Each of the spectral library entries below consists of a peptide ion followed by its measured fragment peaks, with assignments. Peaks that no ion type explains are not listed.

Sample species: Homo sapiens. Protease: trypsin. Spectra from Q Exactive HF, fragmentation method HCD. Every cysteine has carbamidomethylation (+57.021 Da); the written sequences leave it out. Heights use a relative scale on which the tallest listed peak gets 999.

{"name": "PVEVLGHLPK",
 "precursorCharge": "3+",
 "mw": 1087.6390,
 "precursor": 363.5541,
 "msms": [[129.102, 358, "y1-H2O"], [130.086, 203, "y1-NH3"], [147.113, 245, "y1"], [167.093, 71, "int(GH-CO)"], [169.134, 999, "a2"], [195.088, 295, "int(GH)"], [197.128, 307, "b2"], [201.123, 808, "int(VE-CO)"], [211.107, 51, "int(VE-H2O)"], [223.156, 85, "int(HL-CO)"], [226.155, 176, "y2-H2O"], [229.118, 538, "int(VE)"], [244.166, 607, "y2"], [247.658, 154, "y4 2+"], [251.150, 186, "int(HL)"], [276.169, 88, "y5 2+"], [308.172, 698, "int(LGH)"], [326.171, 417, "b3"], [328.188, 64, "int(VEV)"], [332.711, 105, "y6 2+"], [357.250, 232, "y3"], [366.706, 270, "b7 2+"], [382.244, 71, "y7 2+"], [397.244, 72, "a4"], [407.241, 99, "int(VLGH)"], [421.256, 297, "int(LGHL)"], [425.239, 248, "b4"], [437.761, 166, "y8-H2O 2+"], [494.308, 54, "y4"], [551.330, 332, "y5"], [595.343, 63, "b6"], [664.414, 306, "y6"], [704.411, 48, "a7"], [732.403, 83, "b7"], [763.482, 166, "y7"], [892.521, 60, "y8"]]}
Confidence: 0.99

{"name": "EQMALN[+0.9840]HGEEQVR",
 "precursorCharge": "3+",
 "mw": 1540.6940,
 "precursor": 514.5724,
 "msms": [[157.109, 228, "y1-H2O"], [158.092, 220, "y1-NH3"], [175.119, 999, "y1"], [240.098, 597, "b2-H2O"], [371.139, 209, "b3-H2O"], [427.709, 676, "y7 2+"], [485.223, 390, "y8 2+"], [541.764, 348, "y9 2+"], [577.284, 621, "y10 2+"], [642.803, 345, "y11 2+"], [717.351, 842, "y6"], [854.408, 273, "y7"], [969.435, 191, "y8"]]}
Confidence: 0.99